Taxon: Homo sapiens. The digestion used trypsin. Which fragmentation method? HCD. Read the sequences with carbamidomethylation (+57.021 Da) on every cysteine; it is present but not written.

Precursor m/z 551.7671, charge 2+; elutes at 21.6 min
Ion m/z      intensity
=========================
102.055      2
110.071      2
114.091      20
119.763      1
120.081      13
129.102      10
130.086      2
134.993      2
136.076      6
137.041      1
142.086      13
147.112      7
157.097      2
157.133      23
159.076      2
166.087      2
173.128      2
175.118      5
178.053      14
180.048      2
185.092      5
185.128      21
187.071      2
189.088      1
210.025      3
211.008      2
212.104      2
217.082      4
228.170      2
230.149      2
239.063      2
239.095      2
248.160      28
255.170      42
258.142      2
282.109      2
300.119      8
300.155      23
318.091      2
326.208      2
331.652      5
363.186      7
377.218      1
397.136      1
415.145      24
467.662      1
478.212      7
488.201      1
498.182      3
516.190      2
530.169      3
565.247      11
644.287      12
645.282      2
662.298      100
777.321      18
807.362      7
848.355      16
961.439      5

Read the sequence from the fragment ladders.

The 2+ precursor ion, m/z 551.7671, has neutral mass 1101.520 Da.

y-ion ladder, read starting at the C-terminus, from H2O plus a proton (19.018):
y1 147.112: +128.094 = K
y2 248.160: +101.048 = T
y3 363.186: +115.026 = D
y4 478.212: +115.026 = D
y5 565.247: +87.035 = S
y6 662.298: +97.051 = P
y7 777.321: +115.023 = D
y8 848.355: +71.034 = A
y9 961.439: +113.084 = L/I
The gap from the last y ion to the whole peptide (MH+) is 141.09, which corresponds to V with the terminal +42.01

Reading from the N-terminal end, the b series starts at a proton (1.007):
b1 142.086: +141.079 = V with the terminal +42.01
b2 255.170: +113.084 = L/I
b3 326.208: +71.038 = A

The peptide [Acetyl]-VLADPSDDTK is the match, with a theoretical mass of 1101.519 Da. Note that the steps do not separate L from I.

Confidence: very strong
Fragment matches:
* 662.298 = y_6
* 255.170 = b_2
* 248.160 = y_2
* 415.145 = internal-DPSD
* 300.155 = internal-LAD
* 157.133 = internal-LA-CO
* 185.128 = internal-LA
* 114.091 = a_1
* 777.321 = y_7
* 848.355 = y_8
* 142.086 = b_1
* 644.287 = y_6-H2O
* 565.247 = y_5
* 129.102 = y_1-H2O
* 300.119 = internal-DPS
* 363.186 = y_3
* 147.112 = y_1
* 478.212 = y_4
* 331.652 = y_6++
* 961.439 = y_9
* 185.092 = internal-PS
* 217.082 = internal-DT
* 130.086 = y_1-NH3
* 159.076 = internal-AD-CO
* 326.208 = b_3
* 282.109 = internal-DPS-H2O
* 516.190 = internal-PSDDT
* 187.071 = internal-AD
* 157.097 = internal-PS-CO
* 318.091 = internal-SDD
* 230.149 = y_2-H2O
* 189.088 = internal-DT-CO